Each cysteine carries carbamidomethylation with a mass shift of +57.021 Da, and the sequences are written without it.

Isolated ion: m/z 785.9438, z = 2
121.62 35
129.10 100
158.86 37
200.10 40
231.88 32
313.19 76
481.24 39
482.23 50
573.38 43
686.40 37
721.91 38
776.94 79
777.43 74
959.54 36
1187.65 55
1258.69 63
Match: QALADLEEKGQIKK (very likely, 90%)
Error: +0.3 ppm
Explained intensity: 87%
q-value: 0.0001
Order not fixed by the main ion series: D5-L6, E7-K9, G10-K14
Matched peaks:
mz,ion
129.10,y1-H2O
200.10,b2
313.19,b3
481.24,b5-H2O
482.23,b5-NH3
573.38,y5
686.40,y12^2
721.91,y13^2
776.94,precursor-H2O^2
777.43,precursor-NH3^2
959.54,y8
1187.65,y10
1258.69,y11

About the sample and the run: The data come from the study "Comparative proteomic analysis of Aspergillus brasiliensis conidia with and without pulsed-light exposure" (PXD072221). The sample was obtained from Aspergillus brasiliensis CBS 101740. Sample details: strain: CBS 101740; material: conidia; treatment: pulsed light; dose: 1.24 J/cm2. The enzyme used for digestion was trypsin. Note that the instrument was Q Exactive HF.